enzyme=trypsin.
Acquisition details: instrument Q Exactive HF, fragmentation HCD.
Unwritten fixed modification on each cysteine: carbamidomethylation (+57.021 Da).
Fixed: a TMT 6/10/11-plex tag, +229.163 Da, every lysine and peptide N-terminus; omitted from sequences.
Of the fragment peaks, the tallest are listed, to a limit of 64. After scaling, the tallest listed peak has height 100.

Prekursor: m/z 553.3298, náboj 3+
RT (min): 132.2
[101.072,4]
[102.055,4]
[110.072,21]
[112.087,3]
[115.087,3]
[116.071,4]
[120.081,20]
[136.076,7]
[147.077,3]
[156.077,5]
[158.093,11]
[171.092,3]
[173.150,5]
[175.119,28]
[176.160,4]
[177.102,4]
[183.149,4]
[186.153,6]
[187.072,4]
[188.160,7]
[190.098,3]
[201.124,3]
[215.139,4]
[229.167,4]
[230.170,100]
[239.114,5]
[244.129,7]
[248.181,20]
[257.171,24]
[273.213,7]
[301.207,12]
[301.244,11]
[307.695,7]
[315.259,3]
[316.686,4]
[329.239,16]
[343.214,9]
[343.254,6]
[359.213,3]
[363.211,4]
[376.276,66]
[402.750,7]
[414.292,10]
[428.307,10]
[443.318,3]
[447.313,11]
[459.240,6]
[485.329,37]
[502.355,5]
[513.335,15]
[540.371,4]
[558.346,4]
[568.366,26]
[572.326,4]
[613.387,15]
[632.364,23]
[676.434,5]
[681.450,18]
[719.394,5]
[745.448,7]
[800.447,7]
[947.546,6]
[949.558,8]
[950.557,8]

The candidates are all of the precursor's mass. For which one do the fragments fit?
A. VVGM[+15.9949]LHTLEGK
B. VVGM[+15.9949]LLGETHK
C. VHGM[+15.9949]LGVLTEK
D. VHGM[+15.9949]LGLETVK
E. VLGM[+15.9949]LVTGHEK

Select B (VVGM[+15.9949]LLGETHK).

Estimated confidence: confident
Interpreted peaks: 230.170 whole tag, 376.276 y1, 485.329 b3, 568.366 b4-CH4SO, 257.171 y2(2+), 632.364 b4, 110.072 Imm-H, 681.450 b5-CH4SO, 329.239 b1, 513.335 y2, 301.244 a1, 428.307 b2, 745.448 b5, 307.695 y3(2+), 800.447 y5, 102.055 Imm-E, 363.211 y4-H2O(2+)